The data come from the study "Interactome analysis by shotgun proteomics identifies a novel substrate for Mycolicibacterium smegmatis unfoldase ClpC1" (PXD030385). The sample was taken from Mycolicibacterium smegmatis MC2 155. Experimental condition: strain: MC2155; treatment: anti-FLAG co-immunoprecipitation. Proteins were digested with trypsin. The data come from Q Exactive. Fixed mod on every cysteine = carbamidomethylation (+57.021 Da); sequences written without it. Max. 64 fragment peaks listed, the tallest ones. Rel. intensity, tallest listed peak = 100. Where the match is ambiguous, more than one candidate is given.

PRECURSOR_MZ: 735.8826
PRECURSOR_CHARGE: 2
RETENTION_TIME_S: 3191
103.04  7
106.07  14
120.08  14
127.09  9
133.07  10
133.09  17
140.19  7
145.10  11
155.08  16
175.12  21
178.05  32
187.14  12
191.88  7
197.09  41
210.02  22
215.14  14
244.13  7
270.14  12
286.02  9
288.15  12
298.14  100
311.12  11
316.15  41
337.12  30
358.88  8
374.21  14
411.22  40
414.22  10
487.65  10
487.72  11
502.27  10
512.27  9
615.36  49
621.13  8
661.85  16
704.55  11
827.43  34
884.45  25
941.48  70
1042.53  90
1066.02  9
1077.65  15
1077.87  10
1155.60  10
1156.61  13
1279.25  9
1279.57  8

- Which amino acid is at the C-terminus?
  Arginine (R).

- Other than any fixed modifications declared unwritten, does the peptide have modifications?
  Yes (acetylation on the N-terminus).

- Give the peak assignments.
  175.12 y1 +R, 374.21 y3 +QA, 502.27 y4 +Q, 615.36 y5 +L, 827.43 y7 +PD, 414.22 y7(2+), 884.45 y8 +G, 941.48 y9 +G, 1042.53 y10 +T, 1155.60 y11 +L, 316.15 b3 +[Acetyl]-TAT, 197.09 b2-18, 298.14 b3-18, 411.22 b4-18, 512.27 b5-18, 288.15 a3, 127.09 int. GP-28, 155.08 int. GP, 187.14 int. TL-28, 215.14 int. TL, 1156.61 y11 isotope

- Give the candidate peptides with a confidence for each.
  [Acetyl]-TATLTGGPDLQQAR
Estimated confidence: 0.99

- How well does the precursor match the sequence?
  The calculated m/z comes out at 735.8810, for an error of +2.2 ppm.

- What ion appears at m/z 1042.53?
  The peak at m/z 1042.53 is assigned to y10, which represents the last 10 residues (TGGPDLQQAR), charge 1+.

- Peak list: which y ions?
  y1, y3, y4, y5, y7, y8, y9, y10 and y11.

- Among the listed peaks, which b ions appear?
  b3.